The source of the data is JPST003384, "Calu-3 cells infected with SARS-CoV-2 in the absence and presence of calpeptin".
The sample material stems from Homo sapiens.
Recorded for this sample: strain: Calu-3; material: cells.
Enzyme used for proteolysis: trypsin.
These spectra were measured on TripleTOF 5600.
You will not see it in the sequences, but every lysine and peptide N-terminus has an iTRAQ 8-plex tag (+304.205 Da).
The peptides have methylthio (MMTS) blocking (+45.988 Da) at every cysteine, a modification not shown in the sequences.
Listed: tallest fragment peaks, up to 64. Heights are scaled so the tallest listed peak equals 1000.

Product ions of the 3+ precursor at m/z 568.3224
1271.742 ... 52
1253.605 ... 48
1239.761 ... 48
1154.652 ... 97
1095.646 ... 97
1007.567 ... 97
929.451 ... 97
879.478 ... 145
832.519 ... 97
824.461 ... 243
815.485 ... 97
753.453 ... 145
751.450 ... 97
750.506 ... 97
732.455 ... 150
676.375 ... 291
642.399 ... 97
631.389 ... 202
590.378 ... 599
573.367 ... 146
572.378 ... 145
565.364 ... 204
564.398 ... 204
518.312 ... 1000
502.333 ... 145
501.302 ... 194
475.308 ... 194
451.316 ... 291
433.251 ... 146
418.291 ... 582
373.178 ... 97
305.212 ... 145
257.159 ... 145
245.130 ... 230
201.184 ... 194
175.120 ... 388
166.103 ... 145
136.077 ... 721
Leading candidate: LTAYAM[+15.9949]TIPFVR, 99%
Modifications: oxidation on M6 | Chemical formula: C72[13C]7H127N18[15N]O20S | Monoisotopic mass: 1701.9431 Da | Precursor mass error: +1.4 ppm | Intensity explained: 56% | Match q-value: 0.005 | Protein match: Trifunctional enzyme subunit alpha, mitochondrial (HADHA, P40939)
Fragment annotation:
imm Y: 136.077
y1: 175.120
internal PF: 245.130
y2-NH3: 257.159
tag ion: 305.212
b1: 418.291
y4: 518.312
b3-H2O: 572.378
b3: 590.378
y5: 631.389
b4: 753.453
y7-CH4SO: 815.485
y7: 879.478